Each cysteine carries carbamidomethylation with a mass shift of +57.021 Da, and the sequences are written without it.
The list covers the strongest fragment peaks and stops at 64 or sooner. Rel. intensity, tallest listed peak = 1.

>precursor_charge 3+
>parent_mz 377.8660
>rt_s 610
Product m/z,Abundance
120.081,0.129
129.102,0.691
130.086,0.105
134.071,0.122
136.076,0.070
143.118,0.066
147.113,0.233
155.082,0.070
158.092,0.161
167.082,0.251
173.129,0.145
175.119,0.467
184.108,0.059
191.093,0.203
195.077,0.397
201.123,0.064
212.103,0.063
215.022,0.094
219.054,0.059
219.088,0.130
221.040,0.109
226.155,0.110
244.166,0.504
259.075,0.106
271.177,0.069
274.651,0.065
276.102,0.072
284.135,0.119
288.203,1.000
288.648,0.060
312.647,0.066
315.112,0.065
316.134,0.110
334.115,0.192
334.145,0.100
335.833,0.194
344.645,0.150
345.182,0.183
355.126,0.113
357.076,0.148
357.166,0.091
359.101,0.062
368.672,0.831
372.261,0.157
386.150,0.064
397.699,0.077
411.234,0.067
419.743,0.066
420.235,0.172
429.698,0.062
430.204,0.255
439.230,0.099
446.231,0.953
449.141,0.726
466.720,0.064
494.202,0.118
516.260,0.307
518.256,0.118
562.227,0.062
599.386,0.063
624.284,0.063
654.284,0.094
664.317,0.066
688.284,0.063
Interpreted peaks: 129.102 is y(1)-H2O; 244.166 is y(2); 147.113 is y(1); 420.235 is y(7)-NH3^2; 372.261 is y(3); 226.155 is y(2)-H2O; 259.075 is b(2)-NH3; 130.086 is y(1)-NH3; 276.102 is b(2); 419.743 is y(7)-H2O^2; 386.150 is b(3)-H2O; 599.386 is y(5); 212.103 is b(2)-CH4SO
Likeliest peptide: QM(+15.99)QENLKPK
Posterior probability: 90%
Theoretical neutral mass: 1130.5754 Da; Share of listed intensity explained: 20%; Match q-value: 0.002; Source protein: Protein-tyrosine kinase 2-beta (PTK2B, Q14289); Taxon: Homo sapiens; Order taken from the database: Q1-M2, Q3-E4, N5-L6

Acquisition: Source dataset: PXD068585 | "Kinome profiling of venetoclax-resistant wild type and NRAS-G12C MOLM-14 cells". The analysed material came from Homo sapiens. Experimental condition: strain: MOLM-14; material: cells; genotype: NRAS G12C; extract: multiplexed kinase inhibitor bead enrichment. The digest was prepared with trypsin. MS instrument: Q Exactive HF | fragmentation: HCD.